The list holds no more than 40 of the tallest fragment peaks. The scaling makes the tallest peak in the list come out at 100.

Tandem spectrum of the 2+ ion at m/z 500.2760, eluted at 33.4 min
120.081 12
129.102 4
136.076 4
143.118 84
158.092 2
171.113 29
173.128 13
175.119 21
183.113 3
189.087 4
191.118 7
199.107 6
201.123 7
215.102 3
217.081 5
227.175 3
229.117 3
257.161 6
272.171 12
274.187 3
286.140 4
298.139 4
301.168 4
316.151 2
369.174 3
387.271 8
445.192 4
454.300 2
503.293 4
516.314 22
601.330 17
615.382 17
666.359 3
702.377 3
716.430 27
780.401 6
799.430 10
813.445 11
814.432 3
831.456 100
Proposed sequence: SLPTPSEIR (very high, 98%)
Modifications: none
Elemental formula: C43H74N12O15
Precursor mass error: -2.2 ppm
Share of listed intensity explained: 16%
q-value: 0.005
Order taken from the database: S1-L2, P5-I8
Assignments:
175.119: y1
601.330: y5
173.128: a2
799.430: y7
201.123: b2
301.168: y5 2+
183.113: b2-H2O
702.377: y6
158.092: y1-NH3

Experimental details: Sample details: organism: Metallosphaera javensis; material: whole cells; treatment: none (host monoculture). The digestion used trypsin. Note that the data were acquired on Orbitrap Exploris 480 with HCD fragmentation.